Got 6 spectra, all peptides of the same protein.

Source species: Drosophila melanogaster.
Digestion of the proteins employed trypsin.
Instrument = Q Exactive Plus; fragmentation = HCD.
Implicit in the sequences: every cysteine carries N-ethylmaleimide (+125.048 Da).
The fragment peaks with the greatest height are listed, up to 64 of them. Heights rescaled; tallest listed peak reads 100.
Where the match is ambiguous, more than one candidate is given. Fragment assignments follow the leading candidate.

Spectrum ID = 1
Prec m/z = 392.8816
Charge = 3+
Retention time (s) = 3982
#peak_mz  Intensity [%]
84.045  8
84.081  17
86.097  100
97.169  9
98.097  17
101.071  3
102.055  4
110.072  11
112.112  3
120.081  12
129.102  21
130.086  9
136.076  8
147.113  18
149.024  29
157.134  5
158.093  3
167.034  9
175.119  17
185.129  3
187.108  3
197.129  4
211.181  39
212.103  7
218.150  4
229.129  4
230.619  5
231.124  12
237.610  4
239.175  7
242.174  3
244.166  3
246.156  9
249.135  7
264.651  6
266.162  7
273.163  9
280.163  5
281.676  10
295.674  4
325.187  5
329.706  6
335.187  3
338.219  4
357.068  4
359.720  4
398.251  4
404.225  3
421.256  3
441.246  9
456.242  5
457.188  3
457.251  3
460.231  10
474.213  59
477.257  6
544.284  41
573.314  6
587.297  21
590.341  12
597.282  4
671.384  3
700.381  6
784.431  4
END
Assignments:
* 175.119 = y1
* 246.156 = y2
* 474.213 = y3
* 237.610 = y3++
* 587.297 = y4
* 700.381 = y5
* 456.242 = y7++
* 266.162 = b2
* 477.257 = b4
* 590.341 = b5
* 295.674 = b5++
* 158.093 = y1-NH3
* 229.129 = y2-NH3
* 457.188 = y3-NH3
* 249.135 = b2-NH3
* 460.231 = b4-NH3
* 230.619 = b4-NH3++
* 573.314 = b5-NH3
* 212.103 = PN internal
* 325.187 = PNL internal
* 84.081 = Imm-K-NH3
* 86.097 = Imm-L/I
* 110.072 = Imm-H
Best hit: KHPNLLCAR - confident, 99%

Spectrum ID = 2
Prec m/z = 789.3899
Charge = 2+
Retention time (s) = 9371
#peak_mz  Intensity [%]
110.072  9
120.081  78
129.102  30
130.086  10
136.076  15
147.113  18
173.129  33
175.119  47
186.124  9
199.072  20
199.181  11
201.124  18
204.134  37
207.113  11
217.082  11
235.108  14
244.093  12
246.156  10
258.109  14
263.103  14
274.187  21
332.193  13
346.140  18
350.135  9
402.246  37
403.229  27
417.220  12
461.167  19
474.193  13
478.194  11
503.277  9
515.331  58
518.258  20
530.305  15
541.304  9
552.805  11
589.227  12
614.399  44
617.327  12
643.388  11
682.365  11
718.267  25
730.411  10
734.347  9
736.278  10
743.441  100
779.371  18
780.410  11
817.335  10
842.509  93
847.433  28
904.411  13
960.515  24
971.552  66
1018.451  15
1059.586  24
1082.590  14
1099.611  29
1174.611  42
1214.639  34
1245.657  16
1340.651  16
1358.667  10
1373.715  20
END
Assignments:
* 175.119 = y1
* 274.187 = y2
* 402.246 = y3
* 515.331 = y4
* 614.399 = y5
* 743.441 = y6
* 842.509 = y7
* 971.552 = y8
* 1099.611 = y9
* 1214.639 = y10
* 217.082 = b2
* 736.278 = b6
* 1082.590 = y9-NH3
* 541.304 = y9-H2O++
* 199.072 = b2-H2O
* 346.140 = b3-H2O
* 461.167 = b4-H2O
* 589.227 = b5-H2O
* 718.267 = b6-H2O
* 817.335 = b7-H2O
* 207.113 = SF-CO internal
* 235.108 = SF internal
* 244.093 = DQ internal
* 258.109 = QE internal
* 263.103 = FD internal
* 350.135 = SFD internal
* 478.194 = SFDQ internal
* 120.081 = Imm-F
Best hit: ESFDQEVEVLQVR - probable, 90%

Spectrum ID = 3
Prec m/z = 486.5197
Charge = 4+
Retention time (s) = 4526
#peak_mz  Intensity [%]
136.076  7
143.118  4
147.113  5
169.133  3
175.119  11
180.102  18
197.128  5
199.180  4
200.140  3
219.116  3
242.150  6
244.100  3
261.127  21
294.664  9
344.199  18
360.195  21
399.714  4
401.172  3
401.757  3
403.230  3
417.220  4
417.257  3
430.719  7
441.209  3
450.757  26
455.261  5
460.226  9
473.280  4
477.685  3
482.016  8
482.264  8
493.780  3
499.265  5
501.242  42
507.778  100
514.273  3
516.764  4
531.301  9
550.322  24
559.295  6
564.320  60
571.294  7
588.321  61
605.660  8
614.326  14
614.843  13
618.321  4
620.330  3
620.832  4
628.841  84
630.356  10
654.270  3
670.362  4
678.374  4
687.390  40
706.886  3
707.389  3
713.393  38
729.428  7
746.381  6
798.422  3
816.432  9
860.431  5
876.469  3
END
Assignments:
* 147.113 = y1
* 417.257 = y3
* 531.301 = y4
* 588.321 = y5
* 294.664 = y5++
* 687.390 = y6
* 344.199 = y6++
* 816.432 = y7
* 175.119 = b4+++
* 450.757 = b7++
* 507.778 = b8++
* 564.320 = b9++
* 628.841 = b10++
* 678.374 = b11++
* 706.886 = b12++
* 514.273 = y4-NH3
* 571.294 = y5-NH3
* 670.362 = y6-NH3
* 798.422 = y7-H2O
* 399.714 = y7-H2O++
* 499.265 = b8-NH3++
* 620.330 = b10-NH3++
* 482.016 = parent-H2O++++
* 482.264 = parent-NH3++++
* 169.133 = PV-CO internal
* 197.128 = PV internal
* 136.076 = Imm-Y
* 620.832 = b10-NH3++ iso1
* 707.389 = b12++ iso1
Best hit: RLRPVYDNLEVGNNRK - confident, 99%
Apparently also in the isolation window: IM(+15.99)VIPNDR (2+, m/z 487.26): b2 261.127, b3 360.195, b4 473.280, y4 501.242, y5 614.326, y6 713.393, y7 860.431

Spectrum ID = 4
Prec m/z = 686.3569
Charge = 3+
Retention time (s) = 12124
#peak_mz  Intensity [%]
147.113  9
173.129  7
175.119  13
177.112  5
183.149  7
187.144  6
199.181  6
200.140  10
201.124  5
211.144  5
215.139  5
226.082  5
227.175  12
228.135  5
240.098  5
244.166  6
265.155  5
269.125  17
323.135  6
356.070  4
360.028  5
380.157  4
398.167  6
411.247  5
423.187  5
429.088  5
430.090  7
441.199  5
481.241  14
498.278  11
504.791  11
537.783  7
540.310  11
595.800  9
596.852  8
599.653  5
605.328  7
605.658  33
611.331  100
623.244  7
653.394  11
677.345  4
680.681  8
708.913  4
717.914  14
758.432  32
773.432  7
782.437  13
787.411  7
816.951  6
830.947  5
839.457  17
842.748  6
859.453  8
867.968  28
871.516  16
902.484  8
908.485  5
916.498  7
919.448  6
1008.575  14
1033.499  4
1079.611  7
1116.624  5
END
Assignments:
* 175.119 = y1
* 411.247 = y3
* 498.278 = y4
* 758.432 = y6
* 871.516 = y7
* 1008.575 = y8
* 504.791 = y8++
* 1079.611 = y9
* 540.310 = y9++
* 596.852 = y10++
* 653.394 = y11++
* 717.914 = y12++
* 782.437 = y13++
* 839.457 = y14++
* 867.968 = y15++
* 916.498 = y16++
* 611.331 = y16+++
* 226.082 = b2
* 323.135 = b3
* 380.157 = b4
* 623.244 = b6
* 708.913 = y12-H2O++
* 773.432 = y13-H2O++
* 830.947 = y14-NH3++
* 859.453 = y15-NH3++
* 680.681 = parent-NH3+++
* 173.129 = IS-CO internal
* 199.181 = LL-CO internal
* 201.124 = IS internal
* 227.175 = LL internal
* 269.125 = NPG internal
* 398.167 = PGNE internal
Best hit: (-17.03)-QNPGNEELLAHLFISHVR - confident, 99%

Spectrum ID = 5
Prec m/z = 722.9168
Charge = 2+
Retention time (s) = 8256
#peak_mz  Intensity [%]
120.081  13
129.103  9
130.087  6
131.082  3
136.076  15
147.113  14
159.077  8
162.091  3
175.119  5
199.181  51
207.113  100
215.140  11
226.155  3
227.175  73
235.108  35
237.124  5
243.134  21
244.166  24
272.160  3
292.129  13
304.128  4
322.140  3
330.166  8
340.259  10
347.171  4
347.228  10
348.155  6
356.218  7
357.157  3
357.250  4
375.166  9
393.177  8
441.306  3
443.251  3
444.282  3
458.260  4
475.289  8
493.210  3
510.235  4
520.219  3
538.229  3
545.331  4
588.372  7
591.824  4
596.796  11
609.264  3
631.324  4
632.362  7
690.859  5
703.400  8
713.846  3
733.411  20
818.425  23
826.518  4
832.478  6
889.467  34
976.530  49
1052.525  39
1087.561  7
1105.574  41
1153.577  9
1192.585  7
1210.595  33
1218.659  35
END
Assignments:
* 147.113 = y1
* 244.166 = y2
* 357.250 = y3
* 444.282 = y4
* 545.331 = y5
* 632.362 = y6
* 733.411 = y7
* 832.478 = y8
* 976.530 = y10
* 1105.574 = y11
* 1218.659 = y12
* 227.175 = b2
* 340.259 = b3
* 129.103 = y1-H2O
* 130.087 = y1-NH3
* 226.155 = y2-H2O
* 1087.561 = y11-H2O
* 199.181 = a2
* 330.166 = LES internal
* 356.218 = LLE internal
* 443.251 = LLES internal
Best hit: LLLESGVTSTSLPK - confident, 99%
Apparently also in the isolation window: SFGTYADDLQSIK (2+, m/z 722.85): b2 235.108, b3 292.129, y3 347.228, b4 393.177, y4 475.289, y5 588.372, y6 703.400, y7 818.425, y8 889.467, y9 1052.525, y10 1153.577, y11 1210.595

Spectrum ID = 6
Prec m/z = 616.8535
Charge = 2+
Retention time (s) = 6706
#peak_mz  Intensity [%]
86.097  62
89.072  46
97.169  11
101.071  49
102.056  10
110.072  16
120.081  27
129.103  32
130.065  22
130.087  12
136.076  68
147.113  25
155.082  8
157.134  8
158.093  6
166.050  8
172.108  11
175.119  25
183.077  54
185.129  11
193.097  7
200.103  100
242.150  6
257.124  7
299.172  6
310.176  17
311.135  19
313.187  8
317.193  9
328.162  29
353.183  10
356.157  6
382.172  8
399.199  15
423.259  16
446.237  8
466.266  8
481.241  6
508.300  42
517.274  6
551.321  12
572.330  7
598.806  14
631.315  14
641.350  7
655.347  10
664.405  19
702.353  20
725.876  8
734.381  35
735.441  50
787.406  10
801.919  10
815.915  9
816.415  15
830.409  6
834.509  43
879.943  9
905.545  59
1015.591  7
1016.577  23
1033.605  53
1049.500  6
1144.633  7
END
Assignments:
* 147.113 = y1
* 310.176 = y2
* 423.259 = y3
* 551.321 = y4
* 664.405 = y5
* 735.441 = y6
* 834.509 = y7
* 905.545 = y8
* 1033.605 = y9
* 200.103 = b2
* 328.162 = b3
* 399.199 = b4
* 129.103 = y1-H2O
* 130.087 = y1-NH3
* 1016.577 = y9-NH3
* 1144.633 = y10-NH3
* 183.077 = b2-NH3
* 311.135 = b3-NH3
* 382.172 = b4-NH3
* 481.241 = b5-NH3
* 172.108 = a2
* 157.134 = AL-CO internal
* 185.129 = AL internal
* 242.150 = LQ internal
* 257.124 = QQ internal
* 299.172 = QAV internal
* 313.187 = ALQ internal
* 86.097 = Imm-L/I
* 101.071 = Imm-Q
* 136.076 = Imm-Y
Best hit: AQQAVALQLYK - confident, 99%
Apparently also in the isolation window: RDEPNDRIISITGYQANAEAAR (4+, m/z 615.81): y1 175.119, y3 317.193, y4 446.237, y5 517.274, y6 631.315, y7 702.353, y8 830.409

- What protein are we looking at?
  Phagocyte signaling-impaired protein (psidin, Q9VDQ7).

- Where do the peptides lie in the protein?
  RLRPVYDNLEVGNNRK (15-30), KHPNLLCAR (41-49), QNPGNEELLAHLFISHVR (109-126), AQQAVALQLYK (132-142), LLLESGVTSTSLPK (379-392), ESFDQEVEVLQVR (665-677).

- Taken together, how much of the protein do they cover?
  Of 948 residues, they cover 81 (9%).